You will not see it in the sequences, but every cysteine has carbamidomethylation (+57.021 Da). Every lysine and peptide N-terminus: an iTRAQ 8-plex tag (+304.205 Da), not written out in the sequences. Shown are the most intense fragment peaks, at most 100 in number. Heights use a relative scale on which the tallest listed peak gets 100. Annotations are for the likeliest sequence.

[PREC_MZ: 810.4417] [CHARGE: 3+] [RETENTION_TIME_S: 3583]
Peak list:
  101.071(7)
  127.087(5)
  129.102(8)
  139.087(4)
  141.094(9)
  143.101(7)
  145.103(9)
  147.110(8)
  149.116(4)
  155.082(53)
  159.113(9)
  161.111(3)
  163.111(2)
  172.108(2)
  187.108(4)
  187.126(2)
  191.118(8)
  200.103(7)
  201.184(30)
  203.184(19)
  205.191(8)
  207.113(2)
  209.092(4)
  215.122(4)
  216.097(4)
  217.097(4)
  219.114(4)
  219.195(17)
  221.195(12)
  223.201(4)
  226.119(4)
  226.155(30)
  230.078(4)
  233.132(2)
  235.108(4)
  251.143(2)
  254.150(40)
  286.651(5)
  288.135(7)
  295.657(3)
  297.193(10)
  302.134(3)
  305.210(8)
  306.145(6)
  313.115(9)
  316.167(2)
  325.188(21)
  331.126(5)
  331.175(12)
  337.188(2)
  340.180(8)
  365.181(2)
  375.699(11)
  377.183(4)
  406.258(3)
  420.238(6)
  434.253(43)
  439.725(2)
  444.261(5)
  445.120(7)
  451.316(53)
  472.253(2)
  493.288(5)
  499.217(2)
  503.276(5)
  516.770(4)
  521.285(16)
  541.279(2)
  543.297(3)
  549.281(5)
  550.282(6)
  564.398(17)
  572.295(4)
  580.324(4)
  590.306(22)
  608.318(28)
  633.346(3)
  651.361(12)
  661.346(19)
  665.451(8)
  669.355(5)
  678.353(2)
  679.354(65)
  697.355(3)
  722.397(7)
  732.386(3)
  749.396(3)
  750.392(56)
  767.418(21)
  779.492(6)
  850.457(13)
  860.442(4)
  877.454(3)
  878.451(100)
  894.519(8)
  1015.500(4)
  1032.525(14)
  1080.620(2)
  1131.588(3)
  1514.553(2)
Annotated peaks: b6 (878.451), b4 (679.354), b5 (750.392), int(PG) (155.082), y1 (451.316), b1 (434.253), int(PGV) (254.150), b3 (608.318), b3-H2O (590.306), int(PGVA) (325.188), b4-H2O (661.346), y2 (564.398), b2 (521.285), b8 (1032.525), a6 (850.457), a4 (651.361), int(SV-CO) (159.113), int(DNT-H2O) (313.115), y3 (665.451), y5 (894.519), intact tag (305.210), int(AF-CO) (191.118), imm. Q (101.071), int(AFS-H2O) (288.135), a5 (722.397), int(AQ) (200.103), y4 (779.492), int(AFS) (306.145), int(PG-CO) (127.087), int(DNT) (331.126), b2-H2O (503.276), a2 (493.288), int(AF) (219.114), b8-NH3 (1015.500), int(SV) (187.108), a3 (580.324), b6-H2O (860.442), int(QP) (226.119), int(FS-H2O) (217.097), int(DN) (230.078), int(FS) (235.108), int(NT) (216.097), int(SVD) (302.134), b9 (1131.588), b5-H2O (732.386), a1 (406.258), y7 (1080.620), int(AQ-CO) (172.108), int(PGVAF) (472.253), int(FS-CO) (207.113)
Plausible peptides:
- ESSAAQPGVAFSVDNTIK (firm, 99%)
Chemical formula: C92[13C]14H173N27[15N]2O35
Monoisotopic mass: 2428.3059 Da
Mass error: -1.1 ppm
Matched intensity: 69%
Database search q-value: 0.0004

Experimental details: The analysed material came from Rattus rattus. Experimental condition: material: INS-1E insulinoma cells; strain: INS-1E. The protease here was trypsin. How were the spectra acquired? On LTQ Orbitrap Velos, using HCD.